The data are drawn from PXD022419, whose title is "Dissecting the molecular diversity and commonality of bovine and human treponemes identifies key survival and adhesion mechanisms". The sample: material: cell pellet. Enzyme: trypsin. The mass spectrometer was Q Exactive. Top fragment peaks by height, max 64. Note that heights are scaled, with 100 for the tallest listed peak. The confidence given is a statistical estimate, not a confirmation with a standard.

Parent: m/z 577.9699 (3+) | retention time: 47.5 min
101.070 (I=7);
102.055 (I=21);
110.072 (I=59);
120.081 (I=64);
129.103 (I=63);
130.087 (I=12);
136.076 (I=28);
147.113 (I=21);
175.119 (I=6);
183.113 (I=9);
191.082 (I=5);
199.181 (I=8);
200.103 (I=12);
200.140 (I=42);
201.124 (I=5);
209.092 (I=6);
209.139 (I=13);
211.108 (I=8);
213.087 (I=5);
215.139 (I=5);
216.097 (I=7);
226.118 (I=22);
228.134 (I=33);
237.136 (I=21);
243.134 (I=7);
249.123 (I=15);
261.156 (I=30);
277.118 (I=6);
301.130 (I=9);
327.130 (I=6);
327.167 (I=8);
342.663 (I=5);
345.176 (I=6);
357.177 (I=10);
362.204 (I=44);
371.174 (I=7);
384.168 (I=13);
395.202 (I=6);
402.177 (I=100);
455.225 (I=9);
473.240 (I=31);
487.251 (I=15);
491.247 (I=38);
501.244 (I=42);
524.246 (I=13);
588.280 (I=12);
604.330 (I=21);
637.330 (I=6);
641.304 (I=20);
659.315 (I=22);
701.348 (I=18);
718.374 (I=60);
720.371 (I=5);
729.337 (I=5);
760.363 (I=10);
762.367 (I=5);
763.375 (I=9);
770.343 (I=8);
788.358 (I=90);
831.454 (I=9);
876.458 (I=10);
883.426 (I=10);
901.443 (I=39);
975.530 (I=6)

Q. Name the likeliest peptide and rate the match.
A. TYHVSAELINIETNK
Certainty: 0.99

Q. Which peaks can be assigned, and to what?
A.
* 102.055 = imm. E
* 110.072 = imm. H
* 129.103 = y1-H2O
* 130.087 = y1-NH3
* 136.076 = imm. Y
* 147.113 = y1
* 200.140 = internal IN-CO
* 209.139 = internal HV-CO
* 215.139 = internal EL-CO
* 216.097 = internal TN
* 228.134 = internal IN
* 237.136 = internal HV
* 243.134 = internal EL
* 261.156 = y2
* 301.130 = internal YH
* 345.176 = y3-NH3
* 357.177 = internal NIE
* 362.204 = y3
* 384.168 = b3-H2O
* 395.202 = internal HVSA
* 402.177 = b3
* 473.240 = y4-H2O
* 491.247 = y4
* 501.244 = b4
* 588.280 = b5
* 604.330 = y5
* 641.304 = b6-H2O
* 659.315 = b6
* 701.348 = y6-NH3
* 718.374 = y6
* 760.363 = a7
* 770.343 = b7-H2O
* 788.358 = b7
* 831.454 = y7
* 883.426 = b8-H2O
* 901.443 = b8